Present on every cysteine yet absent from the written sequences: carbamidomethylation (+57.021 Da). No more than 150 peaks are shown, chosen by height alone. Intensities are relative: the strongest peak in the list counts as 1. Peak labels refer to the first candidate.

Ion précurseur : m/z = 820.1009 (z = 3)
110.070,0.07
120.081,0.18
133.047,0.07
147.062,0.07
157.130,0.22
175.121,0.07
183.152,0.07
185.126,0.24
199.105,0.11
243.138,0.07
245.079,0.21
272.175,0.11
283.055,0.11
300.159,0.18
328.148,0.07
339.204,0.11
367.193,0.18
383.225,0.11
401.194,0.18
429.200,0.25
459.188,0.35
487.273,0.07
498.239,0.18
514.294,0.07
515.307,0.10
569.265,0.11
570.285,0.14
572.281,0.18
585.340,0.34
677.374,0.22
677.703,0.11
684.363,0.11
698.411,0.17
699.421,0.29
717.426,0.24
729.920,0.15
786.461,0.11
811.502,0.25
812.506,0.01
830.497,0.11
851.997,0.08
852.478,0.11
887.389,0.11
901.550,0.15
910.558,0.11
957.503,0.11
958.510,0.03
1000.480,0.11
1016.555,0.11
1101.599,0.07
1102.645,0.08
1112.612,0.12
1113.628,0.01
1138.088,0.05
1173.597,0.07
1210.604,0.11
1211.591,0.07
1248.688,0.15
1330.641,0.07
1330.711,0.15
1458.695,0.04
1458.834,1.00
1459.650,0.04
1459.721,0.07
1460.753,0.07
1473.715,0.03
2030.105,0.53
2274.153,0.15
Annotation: imm. F 120.081; y1 175.121; b2 185.126; internal DE 245.079; b3 300.159; b4 429.200; internal PTEM 459.188; y6-H2O 699.421; y6 717.426; y13^2+ 729.920; y14^2+ 786.461; y7 830.497; y15^2+ 851.997; b8 887.389; y8 901.550; b9 1000.480; b11 1210.604; y11 1248.688; y13 1458.834; y18 2030.105; y20 2274.153
Interpretation: LADEPTEMIPLFEAAITEIAKR [99%]
Precursor mass error: -0.7 ppm
Explained intensity: 49%
Cleavages seen: 11 of 21
Precursor neutral mass: 2457.281 Da
Order not shown by the fragments: L1-A2, P5-E7, P10-L11, F12-A14, T17-K21

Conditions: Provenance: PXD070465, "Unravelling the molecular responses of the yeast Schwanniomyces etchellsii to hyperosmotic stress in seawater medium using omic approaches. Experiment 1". Conditions of this sample: organism: Schwanniomyces etchellsii; strain: CECT 11406; material: yeast cells. Digestion was done with trypsin. Mass spectrometer: TripleTOF 6600+.